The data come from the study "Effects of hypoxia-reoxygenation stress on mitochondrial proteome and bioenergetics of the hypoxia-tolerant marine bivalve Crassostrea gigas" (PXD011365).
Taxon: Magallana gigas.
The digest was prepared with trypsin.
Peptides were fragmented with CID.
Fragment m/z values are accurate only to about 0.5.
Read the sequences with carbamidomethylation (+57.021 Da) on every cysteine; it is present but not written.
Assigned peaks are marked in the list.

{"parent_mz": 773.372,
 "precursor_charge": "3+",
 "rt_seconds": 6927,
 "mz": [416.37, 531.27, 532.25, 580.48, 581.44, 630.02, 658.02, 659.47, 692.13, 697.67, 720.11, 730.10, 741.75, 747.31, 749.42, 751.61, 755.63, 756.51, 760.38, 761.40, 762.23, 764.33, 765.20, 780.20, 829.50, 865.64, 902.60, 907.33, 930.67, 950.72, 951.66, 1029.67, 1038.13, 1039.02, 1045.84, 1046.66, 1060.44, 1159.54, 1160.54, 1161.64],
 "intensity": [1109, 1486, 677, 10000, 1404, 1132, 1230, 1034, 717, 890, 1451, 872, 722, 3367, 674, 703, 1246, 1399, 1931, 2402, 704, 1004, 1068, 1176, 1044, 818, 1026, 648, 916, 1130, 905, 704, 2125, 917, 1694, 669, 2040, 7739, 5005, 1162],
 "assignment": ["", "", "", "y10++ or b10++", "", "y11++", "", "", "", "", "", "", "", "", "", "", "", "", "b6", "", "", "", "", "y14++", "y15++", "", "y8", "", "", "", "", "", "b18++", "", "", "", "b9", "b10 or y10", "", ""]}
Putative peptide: NCICLVDGQVPCPAFETLPK (strong)
Mods: only the fixed ones
Elemental formula: C100H160N26O31S3
Monoisotopic mass: 2317.0905 Da
Intensity explained: 42%
Bond coverage: 5 of 19